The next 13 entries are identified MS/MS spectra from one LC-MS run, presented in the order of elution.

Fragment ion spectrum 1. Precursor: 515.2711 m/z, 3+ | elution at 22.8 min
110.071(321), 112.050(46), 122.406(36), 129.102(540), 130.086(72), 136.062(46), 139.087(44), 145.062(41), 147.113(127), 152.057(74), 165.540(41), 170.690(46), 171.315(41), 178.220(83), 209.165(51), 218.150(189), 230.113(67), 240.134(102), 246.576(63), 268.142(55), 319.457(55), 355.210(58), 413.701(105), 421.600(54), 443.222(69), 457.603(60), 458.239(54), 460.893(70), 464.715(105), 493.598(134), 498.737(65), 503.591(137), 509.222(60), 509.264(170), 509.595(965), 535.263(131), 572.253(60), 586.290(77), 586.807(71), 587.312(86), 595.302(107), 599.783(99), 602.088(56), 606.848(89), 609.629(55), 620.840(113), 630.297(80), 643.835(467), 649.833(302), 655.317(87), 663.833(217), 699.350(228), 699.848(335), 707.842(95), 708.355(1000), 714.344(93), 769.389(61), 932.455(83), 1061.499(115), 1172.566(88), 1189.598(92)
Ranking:
#1 KENGGARLAEYHAK [0.90]
Formula: C66H106N22O21
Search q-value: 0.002
From protein: Apolipoprotein A-I (APOA1, P02647)
Neutral mass: 1542.791 Da
What each peak is: 110.071 imm. H | 129.102 y1-H2O | 130.086 y1-NH3 | 147.113 y1 | 218.150 y2 | 240.134 b2-H2O | 355.210 y3 | 509.264 parent-H2O^3+ | 509.595 parent-NH3^3+ | 586.807 y11^2+ | 587.312 y11^2+ M+1 | 595.302 b11^2+ | 643.835 y12^2+ | 655.317 b12-NH3^2+ | 663.833 b12^2+ | 699.350 b13^2+ | 699.848 y13-NH3^2+ | 708.355 y13^2+ | 1172.566 b11-NH3 | 1189.598 b11

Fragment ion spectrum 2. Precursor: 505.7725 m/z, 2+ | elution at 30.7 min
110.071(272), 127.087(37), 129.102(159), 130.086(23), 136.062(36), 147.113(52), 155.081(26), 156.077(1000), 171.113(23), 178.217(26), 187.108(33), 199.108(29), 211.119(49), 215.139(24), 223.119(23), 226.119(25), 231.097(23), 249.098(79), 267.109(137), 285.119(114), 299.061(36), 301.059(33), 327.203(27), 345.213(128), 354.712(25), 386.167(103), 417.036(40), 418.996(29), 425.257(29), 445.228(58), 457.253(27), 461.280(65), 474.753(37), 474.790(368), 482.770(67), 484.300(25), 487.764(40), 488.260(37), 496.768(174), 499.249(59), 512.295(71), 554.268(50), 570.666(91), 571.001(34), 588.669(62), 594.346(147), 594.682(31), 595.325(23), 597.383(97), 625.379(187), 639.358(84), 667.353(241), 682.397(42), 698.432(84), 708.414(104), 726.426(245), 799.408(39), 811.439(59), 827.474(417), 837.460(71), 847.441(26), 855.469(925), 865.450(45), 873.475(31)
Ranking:
#1 ARNGLLTEH [0.99]
Formula: C42H71N15O14
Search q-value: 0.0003
From protein: Syntenin-1 (SDCBP, O00560)
Neutral mass: 1009.530 Da
What each peak is: 110.071 imm. H | 156.077 y1 | 171.113 internal-GL | 211.119 b2-NH3 | 215.139 internal-LT | 231.097 internal-TE | 267.109 y2-H2O | 285.119 y2 | 354.712 b7-H2O^2+ | 386.167 y3 | 484.300 a5 | 496.768 parent-H2O^2+ | 499.249 y4 | 512.295 b5 | 597.383 a6 | 625.379 b6 | 698.432 a7 | 708.414 b7-H2O | 726.426 b7 | 827.474 a8 | 837.460 b8-H2O | 855.469 b8

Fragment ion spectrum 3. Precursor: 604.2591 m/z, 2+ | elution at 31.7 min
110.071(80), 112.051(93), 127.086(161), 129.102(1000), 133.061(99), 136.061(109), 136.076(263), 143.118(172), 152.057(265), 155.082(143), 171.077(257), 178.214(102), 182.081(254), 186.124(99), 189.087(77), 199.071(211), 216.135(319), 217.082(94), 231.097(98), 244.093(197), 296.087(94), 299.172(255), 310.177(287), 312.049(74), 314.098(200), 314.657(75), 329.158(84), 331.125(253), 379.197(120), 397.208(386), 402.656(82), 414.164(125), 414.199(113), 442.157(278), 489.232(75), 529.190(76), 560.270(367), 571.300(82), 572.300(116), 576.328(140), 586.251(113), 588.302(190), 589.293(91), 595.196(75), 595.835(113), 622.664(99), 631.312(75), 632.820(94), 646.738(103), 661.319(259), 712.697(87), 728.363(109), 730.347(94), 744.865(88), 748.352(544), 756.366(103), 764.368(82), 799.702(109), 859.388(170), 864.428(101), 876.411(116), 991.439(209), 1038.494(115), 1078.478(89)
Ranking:
#1 ESDQSTYSKY [0.99]
Formula: C51H74N12O22
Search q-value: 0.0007
From protein: NK-tumor recognition protein (NKTR, P30414)
Neutral mass: 1206.504 Da
What each peak is: 136.076 imm. Y | 182.081 y1 | 189.087 a2 | 199.071 b2-H2O | 217.082 b2 | 310.177 y2 | 314.098 b3-H2O | 331.125 internal-SDQ | 379.197 y3-H2O | 397.208 y3 | 442.157 b4-H2O | 529.190 b5-H2O | 560.270 y4 | 661.319 y5 | 730.347 y6-H2O | 748.352 y6 | 859.388 y7-NH3 | 876.411 y7 | 991.439 y8 | 1078.478 y9

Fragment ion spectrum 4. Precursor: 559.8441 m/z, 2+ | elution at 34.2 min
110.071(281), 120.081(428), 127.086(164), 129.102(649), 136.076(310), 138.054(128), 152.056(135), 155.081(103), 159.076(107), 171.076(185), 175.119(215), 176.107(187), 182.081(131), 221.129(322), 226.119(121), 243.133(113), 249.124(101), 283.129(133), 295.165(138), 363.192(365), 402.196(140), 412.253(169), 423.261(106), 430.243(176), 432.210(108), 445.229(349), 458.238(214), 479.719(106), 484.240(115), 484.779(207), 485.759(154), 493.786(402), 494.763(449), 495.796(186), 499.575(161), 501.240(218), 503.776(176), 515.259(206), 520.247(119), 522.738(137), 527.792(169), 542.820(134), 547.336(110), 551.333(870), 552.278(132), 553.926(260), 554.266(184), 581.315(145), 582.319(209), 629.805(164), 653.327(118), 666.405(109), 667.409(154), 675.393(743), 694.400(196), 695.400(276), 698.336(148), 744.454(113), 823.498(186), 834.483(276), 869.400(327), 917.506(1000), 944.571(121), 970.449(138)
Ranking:
#1 KRFQAIISR [0.95]
Formula: C50H87N17O12
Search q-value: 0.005
From protein: Cryptochrome-2 (CRY2, Q49AN0)
Neutral mass: 1117.674 Da
What each peak is: 120.081 imm. F | 175.119 y1 | 495.796 y8^2+ | 551.333 parent-NH3^2+ | 744.454 b6 | 834.483 y7 | 944.571 b8

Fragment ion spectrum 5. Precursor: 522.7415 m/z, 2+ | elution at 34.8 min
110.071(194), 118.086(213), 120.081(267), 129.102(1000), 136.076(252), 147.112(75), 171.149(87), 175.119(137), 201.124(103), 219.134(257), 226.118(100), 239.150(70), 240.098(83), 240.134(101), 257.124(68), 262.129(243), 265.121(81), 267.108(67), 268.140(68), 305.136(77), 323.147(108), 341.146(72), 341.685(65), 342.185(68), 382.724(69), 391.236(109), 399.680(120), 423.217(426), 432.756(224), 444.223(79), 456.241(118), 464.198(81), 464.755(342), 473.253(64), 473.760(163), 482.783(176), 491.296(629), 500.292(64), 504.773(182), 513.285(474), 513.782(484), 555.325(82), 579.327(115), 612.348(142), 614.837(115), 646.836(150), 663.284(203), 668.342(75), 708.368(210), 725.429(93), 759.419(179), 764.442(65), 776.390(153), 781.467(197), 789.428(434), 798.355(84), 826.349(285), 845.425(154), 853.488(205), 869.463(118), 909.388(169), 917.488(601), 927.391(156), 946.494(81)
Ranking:
#1 GQHPQDYTV [0.99]
Formula: C45H65N13O16
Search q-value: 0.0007
From protein: Leukocyte immunoglobulin-like receptor subfamily A member 2 (LILRA2, Q8N149)
Neutral mass: 1043.468 Da
What each peak is: 110.071 imm. H | 118.086 y1 | 136.076 imm. Y | 201.124 y2-H2O | 219.134 y2 | 305.136 b3-H2O | 323.147 b3 | 464.198 b8^2+ | 663.284 b6 | 798.355 a7 | 826.349 b7 | 909.388 b8-H2O | 927.391 b8

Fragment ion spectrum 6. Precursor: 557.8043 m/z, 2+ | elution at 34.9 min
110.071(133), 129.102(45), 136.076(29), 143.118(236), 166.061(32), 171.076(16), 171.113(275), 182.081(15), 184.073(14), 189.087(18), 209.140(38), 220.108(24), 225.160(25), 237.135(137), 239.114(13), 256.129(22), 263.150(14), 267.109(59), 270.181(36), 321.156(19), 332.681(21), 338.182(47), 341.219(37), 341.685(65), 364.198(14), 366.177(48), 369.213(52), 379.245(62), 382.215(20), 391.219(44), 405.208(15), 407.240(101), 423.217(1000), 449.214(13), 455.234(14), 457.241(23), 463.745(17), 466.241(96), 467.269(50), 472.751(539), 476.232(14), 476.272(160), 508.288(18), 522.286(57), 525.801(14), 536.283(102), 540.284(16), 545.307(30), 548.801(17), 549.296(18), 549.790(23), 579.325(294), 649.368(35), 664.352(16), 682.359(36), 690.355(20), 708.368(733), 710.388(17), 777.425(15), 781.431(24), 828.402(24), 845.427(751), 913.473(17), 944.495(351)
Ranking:
#1 AVVHEIQRY [0.99]
Formula: C50H79N15O14
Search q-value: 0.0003
Neutral mass: 1113.594 Da
What each peak is: 110.071 imm. H | 136.076 imm. Y | 143.118 a2 | 171.113 b2 | 182.081 y1 | 209.140 internal-VH-CO | 237.135 internal-VH | 239.114 internal-HE-CO | 267.109 internal-HE | 270.181 b3 | 321.156 y2-NH3 | 338.182 y2 | 366.177 internal-VHE | 379.245 a4 | 407.240 b4 | 423.217 y6^2+ | 449.214 y3-NH3 | 463.745 y7-H2O^2+ | 466.241 y3 | 467.269 b8^2+ | 472.751 y7^2+ | 508.288 a5 | 522.286 y8^2+ | 536.283 b5 | 548.801 parent-H2O^2+ | 549.296 parent-NH3^2+ | 579.325 y4 | 649.368 b6 | 690.355 y5-H2O | 708.368 y5 | 777.425 b7 | 828.402 y6-NH3 | 845.427 y6 | 944.495 y7

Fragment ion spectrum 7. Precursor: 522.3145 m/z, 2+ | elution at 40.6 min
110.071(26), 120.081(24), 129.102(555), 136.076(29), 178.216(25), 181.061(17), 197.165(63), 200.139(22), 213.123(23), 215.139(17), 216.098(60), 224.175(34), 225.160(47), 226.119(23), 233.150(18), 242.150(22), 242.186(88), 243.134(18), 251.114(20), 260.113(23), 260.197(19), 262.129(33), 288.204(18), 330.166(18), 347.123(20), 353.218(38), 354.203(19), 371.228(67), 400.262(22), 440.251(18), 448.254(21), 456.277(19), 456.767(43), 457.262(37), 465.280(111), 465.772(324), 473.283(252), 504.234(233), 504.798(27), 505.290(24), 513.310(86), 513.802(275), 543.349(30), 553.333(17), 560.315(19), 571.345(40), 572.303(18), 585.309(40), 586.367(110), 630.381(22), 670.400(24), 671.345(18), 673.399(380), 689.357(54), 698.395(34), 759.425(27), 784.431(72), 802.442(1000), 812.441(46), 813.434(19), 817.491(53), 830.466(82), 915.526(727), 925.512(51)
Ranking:
#1 KLESIGQRI [0.99]
Formula: C45H82N14O14
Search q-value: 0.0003
From protein: Phosphatidylinositol 3,4,5-trisphosphate-dependent Rac exchanger 1 protein (PREX1, Q8TCU6)
Neutral mass: 1042.614 Da
What each peak is: 215.139 internal-LE-CO | 224.175 b2-H2O | 225.160 b2-NH3 | 242.186 b2 | 243.134 internal-LE | 288.204 y2 | 330.166 internal-LES | 353.218 b3-H2O | 354.203 b3-NH3 | 371.228 b3 | 440.251 b4-H2O | 448.254 b8-NH3^2+ | 456.767 b8^2+ | 473.283 y4 | 513.310 parent-H2O^2+ | 513.802 parent-NH3^2+ | 543.349 a5 | 553.333 b5-H2O | 571.345 b5 | 586.367 y5 | 673.399 y6 | 784.431 y7-H2O | 802.442 y7 | 915.526 y8

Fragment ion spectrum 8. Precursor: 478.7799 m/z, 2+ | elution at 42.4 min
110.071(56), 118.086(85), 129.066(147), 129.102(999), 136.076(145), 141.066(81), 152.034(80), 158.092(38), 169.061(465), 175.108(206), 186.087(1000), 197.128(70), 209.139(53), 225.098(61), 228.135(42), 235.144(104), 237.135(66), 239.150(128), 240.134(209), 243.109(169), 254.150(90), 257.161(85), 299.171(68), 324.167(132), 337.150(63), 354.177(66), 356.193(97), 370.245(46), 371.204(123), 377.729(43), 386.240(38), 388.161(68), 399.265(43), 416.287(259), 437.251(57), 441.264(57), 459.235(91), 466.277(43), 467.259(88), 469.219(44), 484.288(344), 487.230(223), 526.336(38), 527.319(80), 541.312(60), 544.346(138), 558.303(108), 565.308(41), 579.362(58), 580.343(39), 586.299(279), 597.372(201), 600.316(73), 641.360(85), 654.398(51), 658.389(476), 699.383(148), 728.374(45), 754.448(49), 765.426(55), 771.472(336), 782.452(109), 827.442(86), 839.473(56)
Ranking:
#1 GQINQKLGV [0.99]
Formula: C41H73N13O13
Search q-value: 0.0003
From protein: Small subunit processome component 20 homolog (UTP20, O75691)
Neutral mass: 955.545 Da
What each peak is: 118.086 y1 | 158.092 a2 | 169.061 b2-NH3 | 175.108 y2 | 186.087 b2 | 228.135 internal-IN | 243.109 internal-NQ | 257.161 internal-QK | 299.171 b3 | 356.193 internal-QIN | 370.245 internal-QKL | 371.204 internal-NQK | 377.729 y7-NH3^2+ | 386.240 y7^2+ | 399.265 y4-NH3 | 416.287 y4 | 484.288 internal-INQK | 527.319 y5-NH3 | 544.346 y5 | 641.360 y6-NH3 | 658.389 y6 | 754.448 y7-NH3 | 765.426 b7-NH3 | 771.472 y7 | 782.452 b7 | 839.473 b8

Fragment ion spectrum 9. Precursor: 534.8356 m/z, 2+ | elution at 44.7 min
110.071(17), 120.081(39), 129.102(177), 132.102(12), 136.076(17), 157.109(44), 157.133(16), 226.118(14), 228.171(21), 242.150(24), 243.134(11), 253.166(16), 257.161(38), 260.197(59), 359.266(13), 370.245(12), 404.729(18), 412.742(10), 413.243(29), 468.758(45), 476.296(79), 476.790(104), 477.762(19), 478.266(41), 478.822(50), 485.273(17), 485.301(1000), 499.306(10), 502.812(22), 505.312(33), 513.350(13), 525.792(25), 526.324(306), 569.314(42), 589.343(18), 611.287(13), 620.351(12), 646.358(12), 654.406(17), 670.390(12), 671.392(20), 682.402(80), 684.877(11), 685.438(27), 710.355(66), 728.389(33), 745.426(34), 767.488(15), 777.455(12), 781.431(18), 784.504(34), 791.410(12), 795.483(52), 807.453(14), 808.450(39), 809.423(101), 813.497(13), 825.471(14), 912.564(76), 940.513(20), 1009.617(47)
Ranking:
#1 RQVGQIIRV [0.99]
Formula: C46H85N17O12
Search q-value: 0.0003
From protein: Acyl-coenzyme A thioesterase 2, mitochondrial (ACOT2, P49753)
Neutral mass: 1067.657 Da
What each peak is: 257.161 y2-NH3 | 370.245 y3-NH3 | 476.296 b8^2+ | 526.324 parent-NH3^2+ | 569.314 b5 | 654.406 a6 | 682.402 b6 | 685.438 y6 | 767.488 a7 | 784.504 y7 | 795.483 b7 | 912.564 y8
Probably mixed in: KYM(ox)TAVVKL/2 at m/z 534.81, with 132.102 y1 | 260.197 y2 | 359.266 y3 | 611.287 b5 | 710.355 b6 | 777.455 y7 | 809.423 b7 | 940.513 y8

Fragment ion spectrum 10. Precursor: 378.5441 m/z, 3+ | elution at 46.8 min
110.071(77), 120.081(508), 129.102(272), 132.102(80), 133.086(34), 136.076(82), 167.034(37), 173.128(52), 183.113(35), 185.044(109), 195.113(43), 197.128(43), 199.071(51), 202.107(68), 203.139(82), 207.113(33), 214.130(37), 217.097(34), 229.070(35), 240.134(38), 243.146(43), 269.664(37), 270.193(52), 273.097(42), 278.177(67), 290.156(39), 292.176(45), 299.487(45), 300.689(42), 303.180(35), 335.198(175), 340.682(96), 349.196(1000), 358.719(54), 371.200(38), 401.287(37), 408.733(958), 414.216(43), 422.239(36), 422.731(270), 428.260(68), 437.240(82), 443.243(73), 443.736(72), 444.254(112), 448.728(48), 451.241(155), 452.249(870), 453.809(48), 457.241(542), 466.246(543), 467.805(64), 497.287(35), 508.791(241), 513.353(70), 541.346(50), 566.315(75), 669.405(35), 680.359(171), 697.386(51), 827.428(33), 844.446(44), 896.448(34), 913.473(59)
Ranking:
#1 RRNGVNFSLA [0.99]
Formula: C48H80N18O14
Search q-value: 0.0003
From protein: Macrophage receptor MARCO (MARCO, Q9UEW3)
Neutral mass: 1132.610 Da
What each peak is: 120.081 imm. F | 203.139 y2 | 214.130 b3^2+ | 292.176 b5^2+ | 340.682 b6-NH3^2+ | 349.196 b6^2+ | 414.216 b7-NH3^2+ | 422.731 b7^2+ | 437.240 y4 | 457.241 b8-H2O^2+ | 466.246 b8^2+ | 566.315 b5-NH3 | 680.359 b6-NH3 | 697.386 b6 | 827.428 b7-NH3 | 844.446 b7 | 913.473 b8-H2O

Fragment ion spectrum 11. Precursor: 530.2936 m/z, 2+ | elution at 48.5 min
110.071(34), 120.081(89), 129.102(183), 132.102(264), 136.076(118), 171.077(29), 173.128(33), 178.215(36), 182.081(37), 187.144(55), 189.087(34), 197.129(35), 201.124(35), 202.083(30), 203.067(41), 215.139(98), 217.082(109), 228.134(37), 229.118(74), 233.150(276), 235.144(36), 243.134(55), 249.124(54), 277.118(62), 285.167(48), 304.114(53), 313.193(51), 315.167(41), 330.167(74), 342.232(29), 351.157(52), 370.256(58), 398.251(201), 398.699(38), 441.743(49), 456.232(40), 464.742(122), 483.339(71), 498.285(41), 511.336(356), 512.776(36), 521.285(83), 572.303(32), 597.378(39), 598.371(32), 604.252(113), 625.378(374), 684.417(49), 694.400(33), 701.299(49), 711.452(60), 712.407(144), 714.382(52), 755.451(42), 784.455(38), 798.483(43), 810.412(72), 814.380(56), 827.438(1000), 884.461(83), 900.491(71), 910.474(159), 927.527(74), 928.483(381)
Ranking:
#1 RQILNSDTI [0.99]
Formula: C44H78N14O16
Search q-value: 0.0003
From protein: Protein virilizer homolog (VIRMA, Q69YN4)
Neutral mass: 1058.573 Da
What each peak is: 132.102 y1 | 189.087 internal-DT-CO | 202.083 internal-NS | 203.067 internal-SD | 215.139 y2-H2O | 217.082 internal-DT | 228.134 internal-LN | 233.150 y2 | 285.167 b2 | 304.114 internal-SDT | 313.193 b5^2+ | 315.167 internal-LNS | 330.167 y3-H2O | 370.256 a3 | 398.251 b3 | 456.232 b8-NH3^2+ | 464.742 b8^2+ | 483.339 a4 | 511.336 b4 | 521.285 parent-H2O^2+ | 597.378 a5 | 625.378 b5 | 684.417 a6 | 694.400 b6-H2O | 712.407 b6 | 810.412 b7-NH3 | 827.438 b7 | 900.491 a8 | 910.474 b8-H2O | 928.483 b8
Probably mixed in: KRAEIISEI/2 at m/z 529.81, with 598.371 b5 | 711.452 b6 | 798.483 b7 | 927.527 b8

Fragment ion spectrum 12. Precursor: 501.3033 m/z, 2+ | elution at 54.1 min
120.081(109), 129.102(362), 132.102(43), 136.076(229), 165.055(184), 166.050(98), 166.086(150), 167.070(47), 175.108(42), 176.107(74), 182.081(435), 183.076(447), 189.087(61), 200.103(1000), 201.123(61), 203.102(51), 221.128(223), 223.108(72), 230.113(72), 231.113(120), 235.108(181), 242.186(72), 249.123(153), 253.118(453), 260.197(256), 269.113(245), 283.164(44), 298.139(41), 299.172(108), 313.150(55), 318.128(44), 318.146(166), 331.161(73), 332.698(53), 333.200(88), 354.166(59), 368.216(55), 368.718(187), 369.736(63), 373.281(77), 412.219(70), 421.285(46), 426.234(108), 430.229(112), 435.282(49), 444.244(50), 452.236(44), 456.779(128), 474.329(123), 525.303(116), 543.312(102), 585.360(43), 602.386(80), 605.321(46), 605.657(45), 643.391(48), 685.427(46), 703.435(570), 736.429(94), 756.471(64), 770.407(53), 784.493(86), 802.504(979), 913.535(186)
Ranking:
#1 AQVTQTLKL [0.99]
Formula: C44H80N12O14
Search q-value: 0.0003
From protein: Apolipoprotein B-100 (APOB, P04114)
Neutral mass: 1000.592 Da
What each peak is: 132.102 y1 | 183.076 b2-NH3 | 200.103 b2 | 201.123 internal-VT | 230.113 internal-TQ | 242.186 y2-H2O | 260.197 y2 | 299.172 b3 | 313.150 internal-TQT-H2O | 331.161 internal-TQT | 373.281 y3 | 430.229 internal-VTQT | 444.244 internal-TQTL | 456.779 y8-H2O^2+ | 474.329 y4 | 585.360 y5-NH3 | 602.386 y5 | 685.427 y6-H2O | 703.435 y6 | 784.493 y7-H2O | 802.504 y7 | 913.535 y8-NH3

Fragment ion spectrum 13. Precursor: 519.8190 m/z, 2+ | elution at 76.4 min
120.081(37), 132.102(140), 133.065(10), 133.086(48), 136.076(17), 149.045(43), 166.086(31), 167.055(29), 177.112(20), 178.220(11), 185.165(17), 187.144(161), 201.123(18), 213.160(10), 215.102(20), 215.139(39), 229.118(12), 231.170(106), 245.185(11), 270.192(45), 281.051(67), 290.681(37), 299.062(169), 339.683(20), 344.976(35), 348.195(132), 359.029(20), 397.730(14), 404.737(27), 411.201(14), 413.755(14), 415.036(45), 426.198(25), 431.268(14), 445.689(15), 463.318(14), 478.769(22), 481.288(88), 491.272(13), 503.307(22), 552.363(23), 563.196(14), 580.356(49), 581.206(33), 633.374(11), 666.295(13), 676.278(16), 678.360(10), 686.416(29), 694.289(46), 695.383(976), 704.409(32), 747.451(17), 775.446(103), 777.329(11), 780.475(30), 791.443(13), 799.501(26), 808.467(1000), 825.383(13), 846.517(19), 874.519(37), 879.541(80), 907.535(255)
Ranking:
#1 RLPNVDLVL [0.99]
Formula: C47H83N13O13
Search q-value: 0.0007
From protein: Laminin subunit beta-3 (LAMB3, Q13751)
Neutral mass: 1037.623 Da
What each peak is: 132.102 y1 | 201.123 internal-DL-CO | 213.160 y2-H2O | 215.102 internal-VD | 229.118 internal-DL | 231.170 y2 | 270.192 b2 | 290.681 b5^2+ | 339.683 b6-NH3^2+ | 348.195 b6^2+ | 404.737 b7^2+ | 426.198 internal-PNVD | 481.288 b4 | 552.363 a5 | 580.356 b5 | 678.360 b6-NH3 | 695.383 b6 | 780.475 a7 | 791.443 b7-NH3 | 808.467 b7 | 879.541 a8 | 907.535 b8

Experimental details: Species: Homo sapiens. Sample conditions: extract: HLA-I bound peptides (immunoprecipitation). Protease digestion: not performed. Tandem mass spectra were obtained on Orbitrap Fusion Lumos by means of HCD fragmentation.